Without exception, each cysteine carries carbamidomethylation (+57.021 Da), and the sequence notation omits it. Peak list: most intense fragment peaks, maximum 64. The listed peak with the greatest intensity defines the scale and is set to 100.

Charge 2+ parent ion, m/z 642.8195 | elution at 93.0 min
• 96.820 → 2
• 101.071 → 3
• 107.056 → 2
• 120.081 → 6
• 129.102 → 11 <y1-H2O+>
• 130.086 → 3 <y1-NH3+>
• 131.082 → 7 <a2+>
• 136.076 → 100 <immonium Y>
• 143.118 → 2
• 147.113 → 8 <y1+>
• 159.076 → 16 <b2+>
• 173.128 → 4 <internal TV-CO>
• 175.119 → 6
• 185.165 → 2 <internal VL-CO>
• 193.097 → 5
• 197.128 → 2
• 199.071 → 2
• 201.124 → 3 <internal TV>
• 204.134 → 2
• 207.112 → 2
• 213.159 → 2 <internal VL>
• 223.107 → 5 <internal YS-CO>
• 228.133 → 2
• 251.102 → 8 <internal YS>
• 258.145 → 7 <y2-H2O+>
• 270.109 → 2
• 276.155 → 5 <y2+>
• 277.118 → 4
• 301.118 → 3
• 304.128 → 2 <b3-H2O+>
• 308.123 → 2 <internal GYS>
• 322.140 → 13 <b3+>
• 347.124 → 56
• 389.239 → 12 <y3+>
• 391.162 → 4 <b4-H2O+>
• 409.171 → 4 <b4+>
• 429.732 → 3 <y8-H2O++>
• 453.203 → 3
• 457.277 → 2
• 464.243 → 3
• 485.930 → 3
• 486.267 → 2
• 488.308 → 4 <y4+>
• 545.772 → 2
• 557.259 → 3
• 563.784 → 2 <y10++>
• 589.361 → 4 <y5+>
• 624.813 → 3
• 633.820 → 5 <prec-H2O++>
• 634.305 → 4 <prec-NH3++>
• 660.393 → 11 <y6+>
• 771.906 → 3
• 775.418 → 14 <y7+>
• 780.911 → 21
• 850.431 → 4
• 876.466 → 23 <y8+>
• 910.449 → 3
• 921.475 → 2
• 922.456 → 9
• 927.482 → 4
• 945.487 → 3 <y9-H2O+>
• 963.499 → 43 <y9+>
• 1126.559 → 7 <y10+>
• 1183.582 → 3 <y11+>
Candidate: TGYSTDATVLEK
Reliability: confident, 99%
Close rivals: n/a
Modified residues: none
Mass error: -0.1 ppm
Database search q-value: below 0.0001
Precursor neutral mass: 1283.624 Da

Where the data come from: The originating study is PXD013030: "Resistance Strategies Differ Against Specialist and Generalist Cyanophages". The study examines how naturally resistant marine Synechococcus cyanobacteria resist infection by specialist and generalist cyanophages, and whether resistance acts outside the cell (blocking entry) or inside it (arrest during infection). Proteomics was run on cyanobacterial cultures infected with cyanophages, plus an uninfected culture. Conditions of this sample: organism: Synechococcus; treatment: uninfected. Proteins were cut into peptides with trypsin. Instrument = Q Exactive; fragmentation = HCD.